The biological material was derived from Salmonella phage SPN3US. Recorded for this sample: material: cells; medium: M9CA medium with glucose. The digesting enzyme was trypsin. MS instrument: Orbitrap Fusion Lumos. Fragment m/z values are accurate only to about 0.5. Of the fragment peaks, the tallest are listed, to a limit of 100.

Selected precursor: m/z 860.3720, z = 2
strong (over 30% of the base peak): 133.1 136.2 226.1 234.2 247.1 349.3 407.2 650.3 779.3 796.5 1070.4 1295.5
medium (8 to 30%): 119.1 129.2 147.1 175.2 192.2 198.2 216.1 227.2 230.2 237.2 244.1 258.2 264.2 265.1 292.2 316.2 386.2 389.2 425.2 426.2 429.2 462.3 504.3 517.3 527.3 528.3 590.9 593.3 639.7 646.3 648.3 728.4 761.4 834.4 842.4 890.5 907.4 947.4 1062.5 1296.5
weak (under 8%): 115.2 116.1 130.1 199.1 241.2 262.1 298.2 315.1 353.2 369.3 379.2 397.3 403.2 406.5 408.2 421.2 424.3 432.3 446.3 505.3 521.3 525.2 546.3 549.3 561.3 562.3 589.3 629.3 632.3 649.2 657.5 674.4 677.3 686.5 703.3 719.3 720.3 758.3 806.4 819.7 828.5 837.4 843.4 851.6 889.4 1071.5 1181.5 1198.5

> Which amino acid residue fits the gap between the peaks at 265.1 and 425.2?
Observed 160.1, residue mass 160.0, matched to cysteine (C) with carbamidomethylation.

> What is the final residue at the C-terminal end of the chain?
Lysine (K)

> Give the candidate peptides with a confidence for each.
YTC[Carbamidomethyl]PQYQEGMLDSK (high)

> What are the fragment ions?
407.2 b3-18; 234.2 y2; 650.3 y6 or b5; 1295.5 y11; 1070.4 y9; 247.1 b2-18; 349.3 y3; 779.3 y7; 648.3 y11^2+; 237.2 a2; 462.3 y4; 907.4 y8; 728.4 y12^2+; 129.2 y1-18; 890.5 y8-17; 147.1 y1; 265.1 b2; 425.2 b3; 216.1 y2-18; 1296.5 y11 M+1; 590.9 y10-18^2+; 761.4 y7-18; 593.3 y5; 504.3 b4-18; 1198.5 y10; 1181.5 y10-17; 889.4 y8-18; 1071.5 y9 M+1; 397.3 a3

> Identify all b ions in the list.
b2 and b3.

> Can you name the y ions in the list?
y1, y2, y3, y4, y5, y7, y8, y9, y10, y11 and y12.

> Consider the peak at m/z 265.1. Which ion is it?
Ion b2 is the peak at m/z 265.1: the first 2 residues (YT), charge 1+.

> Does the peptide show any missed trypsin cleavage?
No site was missed.